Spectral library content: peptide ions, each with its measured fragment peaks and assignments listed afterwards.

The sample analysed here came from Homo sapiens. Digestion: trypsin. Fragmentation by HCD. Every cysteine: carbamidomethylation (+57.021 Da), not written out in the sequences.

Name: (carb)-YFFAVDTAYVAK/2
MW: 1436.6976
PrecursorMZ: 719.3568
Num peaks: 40
101.07 9
110.07 27
120.08 100 imm F
129.10 32 y1-H2O
133.09 9
136.08 59 imm Y
143.12 9
147.11 24 y1
173.13 25
179.08 33 a1
187.14 9
199.18 7
207.08 69 b1
218.15 24 y2
219.11 7 int. FA
267.12 9
288.12 7 int. DTA
317.22 11 y3
344.19 8
354.15 43 b2
361.03 7
431.28 7
480.28 10 y4
501.21 26 b3
543.84 7
547.30 9
572.25 14 b4
663.34 13
767.39 13 y7
866.46 30 y8
872.47 14
937.51 51 y9
938.49 25
955.50 13
973.52 11
981.45 13
1052.47 12
1084.56 30 y10
1144.56 8
1281.00 9
Match probability: 99%

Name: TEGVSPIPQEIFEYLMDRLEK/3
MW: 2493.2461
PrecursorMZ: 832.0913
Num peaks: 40
183.15 10
185.09 10 int. SP
203.10 30 a2
226.12 13 int. PQ
231.10 38 b2
244.13 7 int. GVS
288.12 44 b3
298.18 7 int. SPI
341.18 4 int. GVSP
355.16 17 int. PQE
359.19 18 a4
387.19 6 b4
415.23 10
438.20 4
468.25 12 int. IPQE
545.34 11 y4
615.32 4 int. PQEIF
660.37 6 y5
791.41 11 y6
841.93 4
857.44 6 y13++
897.45 7 y14-NH3++
904.50 7 y7
905.49 6
905.96 100 y14++
962.50 7 y15++
990.51 5
1011.02 25 y16++
1028.48 4
1054.54 35 y17++
1067.56 15 y8
1132.58 8 y19++
1133.09 14 y19++ iso1
1196.60 10 y9
1343.67 26 y10
1456.77 11 y11
1457.74 10
1585.77 11
1586.79 10
1810.90 36 y14
Match probability: 99%